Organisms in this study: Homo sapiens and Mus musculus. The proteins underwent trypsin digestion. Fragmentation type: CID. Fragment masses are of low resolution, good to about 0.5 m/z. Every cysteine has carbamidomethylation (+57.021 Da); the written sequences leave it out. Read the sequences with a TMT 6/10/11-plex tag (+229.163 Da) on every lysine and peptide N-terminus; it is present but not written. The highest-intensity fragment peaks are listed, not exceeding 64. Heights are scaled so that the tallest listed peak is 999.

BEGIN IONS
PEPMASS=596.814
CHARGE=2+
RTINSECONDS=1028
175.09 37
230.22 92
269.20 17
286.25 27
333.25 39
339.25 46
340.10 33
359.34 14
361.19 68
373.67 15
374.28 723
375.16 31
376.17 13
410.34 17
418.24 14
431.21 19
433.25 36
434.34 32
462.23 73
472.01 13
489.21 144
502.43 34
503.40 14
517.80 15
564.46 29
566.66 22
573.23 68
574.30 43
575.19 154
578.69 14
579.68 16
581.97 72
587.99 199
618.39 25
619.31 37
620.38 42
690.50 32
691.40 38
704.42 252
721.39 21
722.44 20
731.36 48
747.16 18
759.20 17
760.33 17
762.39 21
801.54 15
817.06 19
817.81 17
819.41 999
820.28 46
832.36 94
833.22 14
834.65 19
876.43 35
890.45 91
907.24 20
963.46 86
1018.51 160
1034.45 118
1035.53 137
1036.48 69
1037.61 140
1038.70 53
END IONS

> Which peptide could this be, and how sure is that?
  MTLEDAQR, 99%

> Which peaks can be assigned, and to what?
b5 at 819.41 | y3 at 374.28 | b4 at 704.42 | p-H2O 2+ at 587.99 | b7 at 1018.51 | b3 at 575.19 | y4 at 489.21 | y7 at 832.36 | b6 at 890.45 | b2 at 462.23 | b1 at 361.19 | y6 at 731.36 | b5 13C at 820.28 | a1 at 333.25 | y1 at 175.09 | y3 13C at 375.16 | y5 at 618.39 | y7 13C at 833.22